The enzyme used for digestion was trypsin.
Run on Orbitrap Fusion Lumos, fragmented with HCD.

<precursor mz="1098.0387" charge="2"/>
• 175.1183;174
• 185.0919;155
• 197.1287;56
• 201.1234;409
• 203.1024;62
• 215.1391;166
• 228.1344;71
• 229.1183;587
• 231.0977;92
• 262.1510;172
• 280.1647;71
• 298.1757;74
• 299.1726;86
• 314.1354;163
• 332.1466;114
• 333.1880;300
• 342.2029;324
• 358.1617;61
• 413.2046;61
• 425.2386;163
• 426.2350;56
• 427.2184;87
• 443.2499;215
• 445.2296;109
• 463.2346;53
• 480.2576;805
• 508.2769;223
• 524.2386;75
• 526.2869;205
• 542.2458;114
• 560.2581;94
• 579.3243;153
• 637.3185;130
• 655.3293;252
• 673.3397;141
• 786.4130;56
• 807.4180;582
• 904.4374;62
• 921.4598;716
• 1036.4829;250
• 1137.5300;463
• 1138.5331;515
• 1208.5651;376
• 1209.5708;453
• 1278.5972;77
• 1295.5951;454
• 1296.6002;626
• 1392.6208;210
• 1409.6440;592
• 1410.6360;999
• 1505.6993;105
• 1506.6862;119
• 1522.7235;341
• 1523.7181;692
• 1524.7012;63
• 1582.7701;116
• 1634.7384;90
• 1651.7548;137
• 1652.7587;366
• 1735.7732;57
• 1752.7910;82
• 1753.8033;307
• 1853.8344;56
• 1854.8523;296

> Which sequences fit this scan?
DIITTELNSATDNPMVFASR
Assignment confidence: 0.99

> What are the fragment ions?
y13 13C (1410.6360), y4 (480.2576), y8 (921.4598), y12 13C (1296.6002), y13 (1409.6440), b2 (229.1183), y7 (807.4180), y10 13C (1138.5331), y10 (1137.5300), y12 (1295.5951), y11 13C (1209.5708), a2 (201.1234), y11 (1208.5651), y14 (1522.7235), b3 (342.2029), y3 (333.1880), b6-H2O (655.3293), y9 (1036.4829), b4 (443.2499), y13-NH3 (1392.6208), b5-H2O (526.2869), y1 (175.1183), y2 (262.1510), IT internal (215.1391), TTE-H2O internal (314.1354), b4-H2O (425.2386), TT-H2O internal (185.0919), y5 (579.3243), b6 (673.3397), y15 (1651.7548), TTE internal (332.1466), ITTE internal (445.2296), y14-NH3 (1505.6993), y10-H2O++ (560.2581), TE internal (231.0977), y15-NH3 (1634.7384), y16 (1752.7910), LN internal (228.1344), TT internal (203.1024), y8-NH3 (904.4374), y16-NH3 (1735.7732), y17 (1853.8344), b7 (786.4130), IT-H2O internal (197.1287), y4-NH3 (463.2346)

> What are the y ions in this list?
y1, y2, y3, y4, y5, y7, y8, y9, y10, y11, y12, y13, y14, y15, y16 and y17.

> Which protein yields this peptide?
Histidine ammonia-lyase (Hal, P35492), residues 416 to 435.

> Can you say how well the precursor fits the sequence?
The error is +2.4 ppm relative to the theoretical m/z of 1098.0361.